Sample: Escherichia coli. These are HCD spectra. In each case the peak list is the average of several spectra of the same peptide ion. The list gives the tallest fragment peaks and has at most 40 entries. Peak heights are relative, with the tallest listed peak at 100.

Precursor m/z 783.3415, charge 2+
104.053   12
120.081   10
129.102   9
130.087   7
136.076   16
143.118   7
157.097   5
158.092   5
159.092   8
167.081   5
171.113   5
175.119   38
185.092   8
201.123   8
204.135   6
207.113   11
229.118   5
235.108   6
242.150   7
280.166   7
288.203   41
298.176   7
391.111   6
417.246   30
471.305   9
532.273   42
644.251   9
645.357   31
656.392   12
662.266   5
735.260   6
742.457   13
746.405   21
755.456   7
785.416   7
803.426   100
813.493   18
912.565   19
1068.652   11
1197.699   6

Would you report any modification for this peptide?
Yes, record cyclised carbamidomethylation on C1 and carbamidomethylation on C7.

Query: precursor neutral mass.
The calculation (m/z − 1.00728) × 2 returns 1564.668 Da.

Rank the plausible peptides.
- C(pyrocam)MGLTGC(cam)GTIDELR (prob. 0.99)

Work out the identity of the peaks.
104.05 (imm(M)) | 143.12 (GL-CO internal) | 158.09 (y1-NH3) | 171.11 (GL internal) | 175.12 (y1) | 201.12 (ID-CO internal) | 229.12 (ID internal) | 288.20 (y2) | 417.25 (y3) | 532.27 (y4) | 645.36 (y5) | 746.41 (y6) | 785.42 (y7-H2O) | 803.43 (y7)

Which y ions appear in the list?
y1, y2, y3, y4, y5, y6 and y7.

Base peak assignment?
You are looking at y7 at m/z 803.426, which corresponds to the last 7 residues (GTIDELR), charge 1+.

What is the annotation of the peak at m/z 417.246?
It is y3 at m/z 417.246: the last 3 residues (ELR), charge 1+.